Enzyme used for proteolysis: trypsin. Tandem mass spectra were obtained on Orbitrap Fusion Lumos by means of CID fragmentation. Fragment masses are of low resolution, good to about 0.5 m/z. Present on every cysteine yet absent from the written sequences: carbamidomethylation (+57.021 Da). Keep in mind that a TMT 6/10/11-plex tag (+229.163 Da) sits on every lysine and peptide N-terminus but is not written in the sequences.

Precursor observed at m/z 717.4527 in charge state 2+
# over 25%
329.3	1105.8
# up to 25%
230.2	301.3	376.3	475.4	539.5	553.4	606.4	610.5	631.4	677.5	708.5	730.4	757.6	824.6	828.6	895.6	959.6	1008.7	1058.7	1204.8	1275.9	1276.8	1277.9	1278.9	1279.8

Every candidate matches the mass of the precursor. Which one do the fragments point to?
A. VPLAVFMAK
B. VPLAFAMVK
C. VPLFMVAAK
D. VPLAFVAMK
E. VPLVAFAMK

B, sequence VPLAFAMVK. Matching the b and y ions to the spectrum gives 10 for A, 16 for B, 8 for C, 12 for D and 8 for E.

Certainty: 99%
Peak assignments:
1105.8  y8
329.3  b1
301.3  a1
824.6  y5
376.3  y1
677.5  y4
606.4  y3
895.6  y6
475.4  y2
610.5  b4
1058.7  b8
553.4  y8++
757.6  b5
828.6  b6
959.6  b7
539.5  b3
708.5  p-H2O++
1008.7  y7